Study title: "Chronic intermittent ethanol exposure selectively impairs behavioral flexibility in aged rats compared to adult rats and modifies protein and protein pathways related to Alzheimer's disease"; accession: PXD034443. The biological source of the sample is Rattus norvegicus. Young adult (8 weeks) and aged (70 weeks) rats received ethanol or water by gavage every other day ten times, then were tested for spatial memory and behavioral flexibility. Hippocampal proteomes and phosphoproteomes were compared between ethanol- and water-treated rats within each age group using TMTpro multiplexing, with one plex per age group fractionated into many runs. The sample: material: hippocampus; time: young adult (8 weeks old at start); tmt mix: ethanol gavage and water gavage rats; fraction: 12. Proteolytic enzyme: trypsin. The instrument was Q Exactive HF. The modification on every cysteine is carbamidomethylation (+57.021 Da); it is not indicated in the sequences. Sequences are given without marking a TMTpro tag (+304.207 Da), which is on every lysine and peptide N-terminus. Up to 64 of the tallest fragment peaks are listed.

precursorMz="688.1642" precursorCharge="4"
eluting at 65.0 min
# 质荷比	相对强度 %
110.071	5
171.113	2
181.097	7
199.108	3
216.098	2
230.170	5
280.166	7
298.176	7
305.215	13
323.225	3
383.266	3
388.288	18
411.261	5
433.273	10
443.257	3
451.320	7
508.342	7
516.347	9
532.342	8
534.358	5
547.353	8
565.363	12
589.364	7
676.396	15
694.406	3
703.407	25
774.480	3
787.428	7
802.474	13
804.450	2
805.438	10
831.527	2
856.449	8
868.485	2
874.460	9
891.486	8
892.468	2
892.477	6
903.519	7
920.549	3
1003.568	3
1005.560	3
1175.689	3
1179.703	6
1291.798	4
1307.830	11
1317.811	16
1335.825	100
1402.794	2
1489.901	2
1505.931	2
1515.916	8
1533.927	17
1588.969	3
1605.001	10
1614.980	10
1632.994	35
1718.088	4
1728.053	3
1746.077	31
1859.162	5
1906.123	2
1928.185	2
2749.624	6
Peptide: QVGNVTKPTVIIS[-18.0106]QEGGK [leaning]; or QVGNVTKPTVIISQE[-18.0106]GGK [doubtful]
Too few site-determining ions to place the modification firmly.
Source protein: Fatty acid-binding protein, brain (Fabp7, P55051)
Residues: 32-49
Peak assignments for the leading candidate: 171.11 [internal PT-CO], 181.10 [internal PT-H2O], 199.11 [internal PT], 280.17 [internal PTV-H2O], 298.18 [internal PTV], 305.22 [intact tag], 411.26 [internal PTVI], 433.27 [b1], 451.32 [y1], 508.34 [y2], 516.35 [internal TK-H2O], 532.34 [b2], 534.36 [internal TK], 547.35 [y3-H2O], 565.36 [y3], 589.36 [b3], 676.40 [y4-H2O], 694.41 [y4], 703.41 [b4], 774.48 [a5], 802.47 [b5], 804.45 [y5-H2O], 805.44 [y5-NH3], 874.46 [y6-NH3], 891.49 [y6], 903.52 [b6], 1307.83 [a7], 1317.81 [b7-H2O], 1335.83 [b7], 1505.93 [a9], 1515.92 [b9-H2O], 1533.93 [b9], 1605.00 [a10], 1614.98 [b10-H2O], 1632.99 [b10], 1718.09 [a11], 1728.05 [b11-H2O], 1746.08 [b11], 1859.16 [b12], 1928.19 [b13], 2749.62 [precursor]